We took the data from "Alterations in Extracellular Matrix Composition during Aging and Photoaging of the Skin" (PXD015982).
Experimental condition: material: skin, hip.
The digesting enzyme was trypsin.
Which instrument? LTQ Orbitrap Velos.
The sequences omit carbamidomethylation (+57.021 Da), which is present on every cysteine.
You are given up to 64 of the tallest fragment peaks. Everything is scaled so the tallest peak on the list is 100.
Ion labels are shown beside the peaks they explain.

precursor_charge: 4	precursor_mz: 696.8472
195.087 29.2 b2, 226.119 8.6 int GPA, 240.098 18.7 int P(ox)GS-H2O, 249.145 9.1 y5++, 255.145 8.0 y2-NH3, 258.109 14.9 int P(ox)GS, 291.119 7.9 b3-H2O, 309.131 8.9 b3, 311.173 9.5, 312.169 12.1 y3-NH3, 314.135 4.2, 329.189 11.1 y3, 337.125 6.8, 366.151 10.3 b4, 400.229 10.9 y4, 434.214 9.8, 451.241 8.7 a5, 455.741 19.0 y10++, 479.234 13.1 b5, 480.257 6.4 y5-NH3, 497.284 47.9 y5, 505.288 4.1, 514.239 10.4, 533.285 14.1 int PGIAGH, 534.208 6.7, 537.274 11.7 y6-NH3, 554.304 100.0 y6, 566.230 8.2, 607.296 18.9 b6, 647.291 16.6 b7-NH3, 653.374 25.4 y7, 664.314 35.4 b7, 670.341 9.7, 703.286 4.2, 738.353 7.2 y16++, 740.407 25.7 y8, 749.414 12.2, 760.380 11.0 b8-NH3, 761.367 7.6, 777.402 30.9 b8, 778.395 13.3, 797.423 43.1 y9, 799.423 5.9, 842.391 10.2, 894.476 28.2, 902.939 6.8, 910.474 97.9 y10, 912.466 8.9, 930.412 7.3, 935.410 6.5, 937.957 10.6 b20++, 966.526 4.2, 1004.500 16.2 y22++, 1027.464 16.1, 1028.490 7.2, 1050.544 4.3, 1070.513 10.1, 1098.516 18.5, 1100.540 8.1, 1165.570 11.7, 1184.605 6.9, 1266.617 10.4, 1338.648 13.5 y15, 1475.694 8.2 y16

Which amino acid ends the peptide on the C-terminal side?
That is arginine (R).

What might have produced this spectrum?
GHNGLQGLPGIAGHHGDQGAP(ox)GSVGPAGPR (probable, 90%)